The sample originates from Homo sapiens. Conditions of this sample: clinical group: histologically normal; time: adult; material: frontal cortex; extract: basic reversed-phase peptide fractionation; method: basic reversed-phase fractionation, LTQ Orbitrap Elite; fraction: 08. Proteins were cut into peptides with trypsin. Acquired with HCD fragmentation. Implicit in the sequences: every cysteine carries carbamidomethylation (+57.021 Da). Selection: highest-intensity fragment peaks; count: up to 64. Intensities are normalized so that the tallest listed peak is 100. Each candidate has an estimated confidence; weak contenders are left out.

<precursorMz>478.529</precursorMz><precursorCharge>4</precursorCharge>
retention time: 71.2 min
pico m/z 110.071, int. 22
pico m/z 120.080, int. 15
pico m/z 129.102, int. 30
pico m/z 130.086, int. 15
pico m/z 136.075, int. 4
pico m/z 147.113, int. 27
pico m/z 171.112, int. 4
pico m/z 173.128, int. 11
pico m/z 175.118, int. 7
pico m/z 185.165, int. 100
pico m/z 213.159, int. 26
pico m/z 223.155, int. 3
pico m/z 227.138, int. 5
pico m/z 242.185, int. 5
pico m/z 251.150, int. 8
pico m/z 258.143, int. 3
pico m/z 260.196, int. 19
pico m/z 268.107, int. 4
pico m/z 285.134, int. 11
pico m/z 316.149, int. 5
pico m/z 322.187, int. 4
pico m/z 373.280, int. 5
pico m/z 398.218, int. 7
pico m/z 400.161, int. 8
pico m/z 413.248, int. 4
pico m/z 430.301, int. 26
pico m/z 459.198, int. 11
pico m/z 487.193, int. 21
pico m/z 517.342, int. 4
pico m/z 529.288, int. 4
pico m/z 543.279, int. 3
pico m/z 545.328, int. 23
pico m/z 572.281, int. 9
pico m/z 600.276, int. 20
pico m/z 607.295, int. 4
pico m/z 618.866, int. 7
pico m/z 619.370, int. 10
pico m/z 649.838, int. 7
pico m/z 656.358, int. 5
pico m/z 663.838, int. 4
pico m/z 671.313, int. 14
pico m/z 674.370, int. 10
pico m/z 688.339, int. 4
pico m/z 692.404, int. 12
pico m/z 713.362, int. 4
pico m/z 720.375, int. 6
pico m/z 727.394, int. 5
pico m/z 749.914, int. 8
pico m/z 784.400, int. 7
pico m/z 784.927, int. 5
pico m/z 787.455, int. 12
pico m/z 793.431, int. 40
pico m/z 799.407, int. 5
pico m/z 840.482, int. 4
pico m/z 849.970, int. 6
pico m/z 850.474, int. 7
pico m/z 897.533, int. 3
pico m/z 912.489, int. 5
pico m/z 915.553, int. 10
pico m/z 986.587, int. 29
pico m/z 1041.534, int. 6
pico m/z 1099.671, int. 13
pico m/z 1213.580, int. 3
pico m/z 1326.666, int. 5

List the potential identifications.
IVISDFHLAKLEN(deam)GLIK - 0.99

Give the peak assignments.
{"imm H": 110.071, "imm F": 120.080, "y1-H2O": 129.102, "y1-NH3": 130.086, "y1": 147.113, "internal GL": 171.112, "a2": 185.165, "b2": 213.159, "internal HL-CO": 223.155, "y2-H2O": 242.185, "internal HL": 251.150, "y2": 260.196, "internal FH": 285.134, "internal ISD": 316.149, "internal HLA": 322.187, "y3": 373.280, "internal FHL": 398.218, "internal DFH": 400.161, "b11+++": 413.248, "y4": 430.301, "internal SDFH": 487.193, "y14+++": 529.288, "y5": 545.328, "y11++": 618.866, "b11++": 619.370, "y6-H2O": 656.358, "y6": 674.370, "y12++": 692.404, "y13++": 749.914, "y7": 787.455, "y14++": 793.431, "y15++": 849.970, "y15++ isotope": 850.474, "y8-H2O": 897.533, "y8": 915.553, "y9": 986.587, "y10": 1099.671}

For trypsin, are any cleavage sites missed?
1, on the C-terminal side of K10.

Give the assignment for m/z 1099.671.
Peak m/z 1099.671 -> y10: the last 10 residues (LAKLENGLIK), charge 1+.

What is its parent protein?
CaM kinase-like vesicle-associated protein (CAMKV, Q8NCB2), residues 162 to 178.

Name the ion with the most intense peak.
m/z 185.165 is labelled a2, which refers to the first 2 residues (IV), charge 1+, minus CO.